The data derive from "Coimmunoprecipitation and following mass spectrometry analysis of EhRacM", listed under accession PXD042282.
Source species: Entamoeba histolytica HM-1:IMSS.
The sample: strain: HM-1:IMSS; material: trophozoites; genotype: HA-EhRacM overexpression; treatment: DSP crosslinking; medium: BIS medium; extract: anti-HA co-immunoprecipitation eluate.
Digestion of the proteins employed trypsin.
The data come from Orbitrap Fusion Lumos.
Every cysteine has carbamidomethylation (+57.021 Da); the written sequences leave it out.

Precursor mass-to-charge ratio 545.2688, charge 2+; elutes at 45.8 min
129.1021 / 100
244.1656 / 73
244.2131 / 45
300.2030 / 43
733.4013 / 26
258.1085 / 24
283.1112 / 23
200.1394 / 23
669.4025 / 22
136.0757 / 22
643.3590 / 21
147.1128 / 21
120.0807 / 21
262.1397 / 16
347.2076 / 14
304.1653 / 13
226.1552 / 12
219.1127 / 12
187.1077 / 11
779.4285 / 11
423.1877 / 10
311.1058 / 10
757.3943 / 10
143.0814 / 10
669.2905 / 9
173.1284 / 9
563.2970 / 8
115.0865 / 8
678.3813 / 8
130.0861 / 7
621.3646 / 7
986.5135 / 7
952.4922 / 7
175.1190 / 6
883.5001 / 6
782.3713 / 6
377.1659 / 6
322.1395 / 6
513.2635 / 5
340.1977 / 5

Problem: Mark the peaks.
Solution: 147.11 y1 +K; 244.17 y2 +P; 678.38 y6; 779.43 y7 +T; 311.11 b2 +M[Oxidation]Y; 129.10 y1-H2O; 130.09 y1-NH3; 226.16 y2-H2O; 669.29 b6-CH4SO; 782.37 b7-CH4SO; 283.11 a2; 322.14 int. SYA; 423.19 int. TSYA; 136.08 imm. Y

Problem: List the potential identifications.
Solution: M[Oxidation]YTSYAIPK
Match probability: 0.99

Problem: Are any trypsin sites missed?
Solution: No missed sites.

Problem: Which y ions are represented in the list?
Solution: y1, y2, y6 and y7.

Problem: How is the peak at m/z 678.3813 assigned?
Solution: The identity of the m/z 678.3813 peak is y6: the last 6 residues (SYAIPK), charge 1+.

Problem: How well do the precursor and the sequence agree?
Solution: That is an error of +1.7 ppm, since the calculated m/z is 545.2679.